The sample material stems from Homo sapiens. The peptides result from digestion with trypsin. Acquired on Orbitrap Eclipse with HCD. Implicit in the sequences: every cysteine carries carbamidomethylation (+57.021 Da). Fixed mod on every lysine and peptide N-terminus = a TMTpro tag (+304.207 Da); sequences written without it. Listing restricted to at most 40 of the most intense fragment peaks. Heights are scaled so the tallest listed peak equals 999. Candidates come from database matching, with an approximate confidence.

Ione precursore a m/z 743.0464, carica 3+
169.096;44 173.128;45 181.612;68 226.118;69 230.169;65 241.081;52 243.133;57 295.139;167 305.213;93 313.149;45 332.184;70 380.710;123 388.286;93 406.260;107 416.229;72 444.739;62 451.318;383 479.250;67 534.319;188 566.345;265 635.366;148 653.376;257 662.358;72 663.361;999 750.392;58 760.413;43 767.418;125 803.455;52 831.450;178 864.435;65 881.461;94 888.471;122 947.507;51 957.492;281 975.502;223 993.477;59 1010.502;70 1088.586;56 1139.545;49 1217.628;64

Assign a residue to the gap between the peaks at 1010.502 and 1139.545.
Gap 129.043: glutamate (E), residue mass 129.043.

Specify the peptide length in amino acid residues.
15 residues.

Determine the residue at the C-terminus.
K, lysine.

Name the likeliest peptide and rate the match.
TQEPAGSLEENNSDK
Reliability: 99%

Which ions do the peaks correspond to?
663.361  b(3)
451.318  y(1)
957.492  b(7)-H2O
566.345  y(2)
653.376  y(3)
975.502  b(7)
534.319  b(2)
831.450  b(5)
635.366  a(3)
767.418  y(4)
888.471  b(6)
406.260  b(1)
881.461  y(5)
305.213  tag ion
1010.502  y(6)
226.118  internal-PAG
864.435  y(5)-NH3
1217.628  b(9)
993.477  y(6)-NH3
750.392  y(4)-NH3
243.133  internal-LE
1088.586  b(8)
803.455  a(5)
947.507  a(7)
1139.545  y(7)
313.149  internal-PAGS
169.096  internal-PA
760.413  b(4)

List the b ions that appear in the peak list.
b1, b2, b3, b4, b5, b6, b7, b8 and b9.